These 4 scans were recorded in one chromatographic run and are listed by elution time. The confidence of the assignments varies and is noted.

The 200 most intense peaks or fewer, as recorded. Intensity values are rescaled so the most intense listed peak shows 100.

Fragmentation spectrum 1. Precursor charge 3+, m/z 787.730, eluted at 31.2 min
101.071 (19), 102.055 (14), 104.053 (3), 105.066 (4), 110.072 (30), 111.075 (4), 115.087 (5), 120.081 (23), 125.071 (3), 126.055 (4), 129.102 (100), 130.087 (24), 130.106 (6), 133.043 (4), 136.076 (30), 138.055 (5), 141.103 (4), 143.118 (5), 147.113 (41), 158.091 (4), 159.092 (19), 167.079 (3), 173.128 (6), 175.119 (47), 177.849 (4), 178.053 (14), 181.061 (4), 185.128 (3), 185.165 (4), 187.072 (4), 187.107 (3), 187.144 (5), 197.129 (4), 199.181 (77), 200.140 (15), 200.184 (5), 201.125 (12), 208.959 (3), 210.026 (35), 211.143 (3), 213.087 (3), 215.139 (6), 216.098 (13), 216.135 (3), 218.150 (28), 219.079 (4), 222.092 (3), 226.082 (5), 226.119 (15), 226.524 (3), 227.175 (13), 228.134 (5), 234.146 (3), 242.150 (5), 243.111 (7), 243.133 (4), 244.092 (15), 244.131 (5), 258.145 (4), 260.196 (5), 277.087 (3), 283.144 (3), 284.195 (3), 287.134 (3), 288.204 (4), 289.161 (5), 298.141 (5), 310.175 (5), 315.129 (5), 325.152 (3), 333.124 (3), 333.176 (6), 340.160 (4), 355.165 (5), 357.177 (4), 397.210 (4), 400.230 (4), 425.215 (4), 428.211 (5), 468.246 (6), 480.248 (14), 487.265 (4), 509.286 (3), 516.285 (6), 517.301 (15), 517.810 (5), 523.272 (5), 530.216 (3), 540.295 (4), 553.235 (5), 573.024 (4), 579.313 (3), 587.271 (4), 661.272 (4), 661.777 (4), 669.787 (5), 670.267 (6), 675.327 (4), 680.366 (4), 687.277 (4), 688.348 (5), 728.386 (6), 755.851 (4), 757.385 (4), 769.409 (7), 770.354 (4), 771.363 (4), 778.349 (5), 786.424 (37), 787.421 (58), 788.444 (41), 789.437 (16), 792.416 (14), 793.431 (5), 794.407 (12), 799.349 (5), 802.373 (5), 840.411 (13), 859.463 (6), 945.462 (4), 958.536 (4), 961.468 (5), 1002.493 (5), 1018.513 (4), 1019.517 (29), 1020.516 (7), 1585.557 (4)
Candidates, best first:
1. LIGDAAKNQVAM(ox)NPQNTVFDAK: 90%
Backbone bonds with an ion: 10 of 21 | Measured neutral mass: 2360.168 Da
Peak annotations:
ion	m/z
y1-H2O+	129.102
a2+	199.181
y1+	147.113
y9+	1019.517
y2+	218.150
y1-NH3+	130.087
imm. F	120.081
imm. Q	101.071
y2-H2O+	200.140
int GDA	244.092
y4+	480.248
b2+	227.175
y2-NH3+	201.125
y7+	794.407
y9+ M+1	1020.516
y3+	333.176
y1-H2O+ M+1	130.106
a2+ M+1	200.184
int GDAA	315.129
y9-NH3+	1002.493
y6+	680.366
int IGDA	357.177
int NPQ	340.160
y5+	579.313
int AM(ox)N	333.124
b3+	284.195
imm. M	104.053

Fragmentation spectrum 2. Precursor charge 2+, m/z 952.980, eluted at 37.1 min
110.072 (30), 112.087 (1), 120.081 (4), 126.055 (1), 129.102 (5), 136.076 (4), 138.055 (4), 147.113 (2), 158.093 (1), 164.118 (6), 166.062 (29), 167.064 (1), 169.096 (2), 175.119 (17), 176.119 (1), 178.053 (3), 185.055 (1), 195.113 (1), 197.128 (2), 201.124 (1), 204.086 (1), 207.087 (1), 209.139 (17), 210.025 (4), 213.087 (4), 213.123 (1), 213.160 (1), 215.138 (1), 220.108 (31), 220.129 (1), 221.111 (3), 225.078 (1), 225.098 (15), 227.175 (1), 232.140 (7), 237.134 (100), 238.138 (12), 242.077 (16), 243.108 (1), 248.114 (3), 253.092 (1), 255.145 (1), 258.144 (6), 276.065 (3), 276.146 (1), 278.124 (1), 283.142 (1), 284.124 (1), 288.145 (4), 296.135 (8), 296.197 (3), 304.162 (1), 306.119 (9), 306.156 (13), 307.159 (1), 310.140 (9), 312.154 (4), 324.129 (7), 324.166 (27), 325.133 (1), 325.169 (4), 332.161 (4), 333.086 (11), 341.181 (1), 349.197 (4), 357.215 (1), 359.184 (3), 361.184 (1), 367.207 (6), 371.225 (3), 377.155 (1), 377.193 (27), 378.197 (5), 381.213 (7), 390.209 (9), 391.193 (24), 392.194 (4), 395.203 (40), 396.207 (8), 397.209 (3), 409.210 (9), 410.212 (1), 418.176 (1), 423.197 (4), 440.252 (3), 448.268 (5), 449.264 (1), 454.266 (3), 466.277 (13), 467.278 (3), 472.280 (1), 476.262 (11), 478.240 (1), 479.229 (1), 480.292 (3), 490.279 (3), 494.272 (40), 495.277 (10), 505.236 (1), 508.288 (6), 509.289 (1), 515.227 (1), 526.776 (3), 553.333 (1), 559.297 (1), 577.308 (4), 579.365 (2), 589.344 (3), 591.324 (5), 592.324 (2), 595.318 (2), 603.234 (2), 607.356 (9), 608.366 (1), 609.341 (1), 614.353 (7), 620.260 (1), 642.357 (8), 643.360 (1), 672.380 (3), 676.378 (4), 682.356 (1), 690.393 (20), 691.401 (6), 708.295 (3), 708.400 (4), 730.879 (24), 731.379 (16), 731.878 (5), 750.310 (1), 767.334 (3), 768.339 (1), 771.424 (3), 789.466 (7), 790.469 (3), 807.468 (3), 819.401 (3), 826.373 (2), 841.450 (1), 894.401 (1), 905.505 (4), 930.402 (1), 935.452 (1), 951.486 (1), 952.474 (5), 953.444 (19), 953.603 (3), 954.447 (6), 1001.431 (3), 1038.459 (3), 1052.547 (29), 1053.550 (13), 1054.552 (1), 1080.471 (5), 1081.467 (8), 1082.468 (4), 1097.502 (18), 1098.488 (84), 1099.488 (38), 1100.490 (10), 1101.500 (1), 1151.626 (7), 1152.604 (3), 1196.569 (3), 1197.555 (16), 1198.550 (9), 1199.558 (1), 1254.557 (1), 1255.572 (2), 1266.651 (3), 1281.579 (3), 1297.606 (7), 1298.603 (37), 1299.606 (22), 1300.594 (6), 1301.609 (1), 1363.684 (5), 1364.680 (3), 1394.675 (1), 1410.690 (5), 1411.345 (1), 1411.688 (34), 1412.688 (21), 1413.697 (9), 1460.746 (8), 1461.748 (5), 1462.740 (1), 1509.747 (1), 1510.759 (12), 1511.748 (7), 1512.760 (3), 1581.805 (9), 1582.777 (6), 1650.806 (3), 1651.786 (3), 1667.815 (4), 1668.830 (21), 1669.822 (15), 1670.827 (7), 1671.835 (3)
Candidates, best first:
1. VHSAVITVPAYFNDSQ(deam)R: 75%
2. VHSAVITVPAYFN(deam)DSQR: 25%
Too few site-determining ions to place the modification firmly.
Measured neutral mass: 1903.945 Da
Peak annotations (best match):
ion	m/z
b2+	237.134
y9+	1098.488
b5+	494.272
b4+	395.203
y9+ M+1	1099.488
y11+	1298.603
y12+	1411.688
imm. H	110.072
b3+	324.166
b4-H2O+	377.193
y3+	391.193
y11+ M+1	1299.606
y12+ M+1	1412.688
y15+	1668.830
b7-H2O+	690.393
a2+	209.139
y1+	175.119
y10+	1197.555
y15+ M+1	1669.822
int HS	225.098
b3-H2O+	306.156
a5+	466.277
y13+	1510.759
b2+ M+1	238.138
b5-H2O+	476.262
b5+ M+1	495.277
y9+ M+2	1100.490
b6+	607.356
y10+ M+1	1198.550
y14+	1581.805
y12+ M+2	1413.697
y9-NH3+	1081.467
int HSA	296.135
b4+ M+1	396.207
y15+ M+2	1670.827
b8-H2O+	789.466
b7-H2O+ M+1	691.401
a4+	367.207
int SAV	258.144
y9-H2O+	1080.471
b4-H2O+ M+1	378.197
imm. F	120.081
b7+	708.400
b3+ M+1	325.169
y9-NH3+ M+1	1082.468
y3+ M+1	392.194
imm. Y	136.076
int PAY	332.161
y6+	767.334
y8+	1001.431
b6-H2O+	589.344
b8+	807.468
b8-H2O+ M+1	790.469
y15-NH3+	1651.786
y11-NH3+	1281.579
b4+ M+2	397.209
y15+ M+3	1671.835
a5+ M+1	467.278
y15-H2O+	1650.806
int PAYFND	708.295
a6+	579.365
int VP	197.128
int PA	169.096
y5-NH3+	603.234
y9+ M+3	1101.500
y6-NH3+	750.310
int TV	201.124
imm. R-NH3	112.087
int HSA-H2O	278.124
int PAYF	479.229
y6+ M+1	768.339
int VI	213.160
y1-NH3+	158.093
y7+	930.402
int HS-H2O	207.087
y12-NH3+	1394.675
b3-H2O+ M+1	307.159
y10+ M+2	1199.558
y2+	304.162
y5+	620.260
int IT	215.138

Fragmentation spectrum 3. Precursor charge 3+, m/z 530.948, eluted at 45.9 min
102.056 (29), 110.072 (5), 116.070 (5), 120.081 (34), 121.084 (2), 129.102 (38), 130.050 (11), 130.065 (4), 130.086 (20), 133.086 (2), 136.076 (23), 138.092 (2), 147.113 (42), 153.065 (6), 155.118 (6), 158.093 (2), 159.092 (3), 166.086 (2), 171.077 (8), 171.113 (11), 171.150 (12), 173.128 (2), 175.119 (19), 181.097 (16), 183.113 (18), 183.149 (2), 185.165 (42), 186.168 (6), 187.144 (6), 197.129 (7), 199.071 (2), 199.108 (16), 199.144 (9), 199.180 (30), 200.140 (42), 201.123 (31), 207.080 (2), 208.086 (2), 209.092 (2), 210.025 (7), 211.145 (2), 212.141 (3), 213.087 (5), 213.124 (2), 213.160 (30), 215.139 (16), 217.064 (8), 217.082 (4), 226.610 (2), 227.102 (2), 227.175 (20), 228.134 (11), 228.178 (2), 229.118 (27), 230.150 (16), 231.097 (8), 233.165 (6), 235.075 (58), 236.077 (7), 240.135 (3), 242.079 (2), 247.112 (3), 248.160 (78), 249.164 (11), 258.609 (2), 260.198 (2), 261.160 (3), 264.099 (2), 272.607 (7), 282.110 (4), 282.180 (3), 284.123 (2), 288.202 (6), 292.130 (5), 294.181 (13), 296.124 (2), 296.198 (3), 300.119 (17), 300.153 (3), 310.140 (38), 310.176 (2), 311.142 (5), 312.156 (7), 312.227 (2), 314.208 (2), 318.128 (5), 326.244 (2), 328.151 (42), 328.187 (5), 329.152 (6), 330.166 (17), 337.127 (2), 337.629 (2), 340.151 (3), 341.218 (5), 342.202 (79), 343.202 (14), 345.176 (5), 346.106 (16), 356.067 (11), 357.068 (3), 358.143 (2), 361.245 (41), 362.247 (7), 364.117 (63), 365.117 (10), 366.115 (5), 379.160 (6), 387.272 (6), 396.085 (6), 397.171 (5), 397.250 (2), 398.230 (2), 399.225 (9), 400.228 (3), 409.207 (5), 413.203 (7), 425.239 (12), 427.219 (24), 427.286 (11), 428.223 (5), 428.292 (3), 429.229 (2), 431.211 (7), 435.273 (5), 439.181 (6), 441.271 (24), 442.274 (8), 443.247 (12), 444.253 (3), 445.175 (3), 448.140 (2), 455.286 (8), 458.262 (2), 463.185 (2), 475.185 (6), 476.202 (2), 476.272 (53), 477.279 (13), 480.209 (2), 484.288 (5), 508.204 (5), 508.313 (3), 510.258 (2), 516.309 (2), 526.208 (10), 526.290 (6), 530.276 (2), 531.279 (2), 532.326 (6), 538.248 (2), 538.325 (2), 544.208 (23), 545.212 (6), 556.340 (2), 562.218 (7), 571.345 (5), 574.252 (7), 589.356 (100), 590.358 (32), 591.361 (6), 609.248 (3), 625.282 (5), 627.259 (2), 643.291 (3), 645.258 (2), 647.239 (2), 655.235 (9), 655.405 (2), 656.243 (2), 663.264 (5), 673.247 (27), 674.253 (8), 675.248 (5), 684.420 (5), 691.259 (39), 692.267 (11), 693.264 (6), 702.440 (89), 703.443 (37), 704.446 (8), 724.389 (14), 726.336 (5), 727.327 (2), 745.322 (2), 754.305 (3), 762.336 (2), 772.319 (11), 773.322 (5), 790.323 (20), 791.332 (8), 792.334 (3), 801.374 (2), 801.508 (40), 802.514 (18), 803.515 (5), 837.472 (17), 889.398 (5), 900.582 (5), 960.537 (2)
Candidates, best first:
1. M(ox)SEPTEVVILDITK: 99%
Backbone bonds with an ion: 11 of 13 | Measured neutral mass: 1589.822 Da
Peak annotations:
ion	m/z
y5+	589.356
y6+	702.440
int ILD	342.202
y2+	248.160
b3+	364.117
b2+	235.075
y4+	476.272
y1+	147.113
int VI-CO	185.165
int EPT	328.151
y3+	361.245
y7+	801.508
b6+	691.259
y1-H2O+	129.102
int EPT-H2O	310.140
y6+ M+1	703.443
y5+ M+1	590.358
int EV-CO	201.123
int IL-CO	199.180
int VI	213.160
imm. E	102.056
b6-H2O+	673.247
int EV	229.118
int PTEV	427.219
int EVVI	441.271
b5-H2O+	544.208
y1-NH3+	130.086
int IL	227.175
b7+	790.323
y7+ M+1	802.514
int TEV	330.166
b3-CH4SO+	300.119
int PT	199.108
int PT-H2O	181.097
y2-H2O+	230.150
b3-H2O+	346.106
int IT	215.139
y4+ M+1	477.279
int LDIT	443.247
int VV-CO	171.150
b6+ M+1	692.267
y2+ M+1	249.164
int PT-CO	171.113
b7-H2O+	772.319
b3+ M+1	365.117
int VV	199.144
b2-CH4SO+	171.077
b6-H2O+ M+1	674.253
y6+ M+2	704.446
int TE	231.097
int ILDI	455.286
b2-H2O+	217.064
b7+ M+1	791.332
int EVVI M+1	442.274
y3+ M+1	362.247
b2+ M+1	236.077
int IT-H2O	197.129
b5+	562.218
int TEV-H2O	312.156
int EPT M+1	329.152
int IT-CO	187.144
int VI-CO M+1	186.168
int PTEVV	526.290
y5+ M+2	591.361
b5-H2O+ M+1	545.212
int PTEV M+1	428.223
b7-CH4SO+	726.336
b7-H2O+ M+1	773.322
y8+	900.582
y5-H2O+	571.345
y2-NH3++	116.070
b8+	889.398
int TE-H2O	213.087
y7+ M+2	803.515
int EVV	328.187
int EPT-H2O M+1	311.142
a6+	663.264
b4-CH4SO+	397.171
int SE	217.082
int LDIT M+1	444.253
b7+ M+2	792.334
b6-CH4SO+	627.259
int PTEV M+2	429.229
a7+	762.336
int IL M+1	228.178
int EP-H2O	209.092
int EP	227.102
int SE-H2O	199.071
int VVI	312.227
y4-H2O+	458.262
int EVV-H2O	310.176
a2+	207.080
int VIL	326.244

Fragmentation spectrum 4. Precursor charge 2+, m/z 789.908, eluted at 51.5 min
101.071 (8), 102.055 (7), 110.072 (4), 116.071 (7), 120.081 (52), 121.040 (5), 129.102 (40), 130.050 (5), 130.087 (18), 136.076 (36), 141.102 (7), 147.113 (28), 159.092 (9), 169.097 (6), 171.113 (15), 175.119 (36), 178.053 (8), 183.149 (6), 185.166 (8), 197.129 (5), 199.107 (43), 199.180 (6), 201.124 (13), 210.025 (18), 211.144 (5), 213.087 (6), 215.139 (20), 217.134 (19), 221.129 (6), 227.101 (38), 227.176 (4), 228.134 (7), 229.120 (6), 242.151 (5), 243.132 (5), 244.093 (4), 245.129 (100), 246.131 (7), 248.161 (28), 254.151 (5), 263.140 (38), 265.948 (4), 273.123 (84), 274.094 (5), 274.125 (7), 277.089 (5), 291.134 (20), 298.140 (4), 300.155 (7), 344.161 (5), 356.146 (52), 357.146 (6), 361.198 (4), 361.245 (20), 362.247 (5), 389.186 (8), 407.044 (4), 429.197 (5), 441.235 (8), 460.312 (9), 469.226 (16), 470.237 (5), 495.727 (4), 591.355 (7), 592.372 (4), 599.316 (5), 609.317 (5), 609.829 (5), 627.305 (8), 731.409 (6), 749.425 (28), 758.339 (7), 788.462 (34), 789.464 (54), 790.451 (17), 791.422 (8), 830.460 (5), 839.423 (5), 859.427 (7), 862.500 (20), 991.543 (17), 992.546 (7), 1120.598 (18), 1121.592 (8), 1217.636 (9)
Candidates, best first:
1. (ac)-TFAPEEISAMVLTK: 99%
Backbone bonds with an ion: 11 of 13 | Measured neutral mass: 1577.801 Da
Peak annotations:
ion	m/z
b2-H2O+	273.123
int PEE	356.146
imm. F	120.081
y1-H2O+	129.102
a2+	263.140
y1+	147.113
y7+	749.425
y2+	248.161
y8+	862.500
b2+	291.134
y3+	361.245
y1-NH3+	130.087
y10+	1120.598
y9+	991.543
int PEEI	469.226
y4+	460.312
y11+	1217.636
int SAMV	389.186
y10+ M+1	1121.592
y5+	591.355
a1+	116.071
y9+ M+1	992.546
imm. E	102.055
b2-H2O+ M+1	274.125
y7-H2O+	731.409
int PEE M+1	357.146
y11++	609.317
y3+ M+1	362.247
b3-H2O+	344.161
int APE	298.140

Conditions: Species sampled: Homo sapiens. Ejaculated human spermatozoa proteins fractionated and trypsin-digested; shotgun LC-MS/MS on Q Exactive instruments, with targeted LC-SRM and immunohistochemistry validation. Conditions of this sample: material: ejaculated spermatozoa. The protease here was trypsin. Fragmentation by HCD.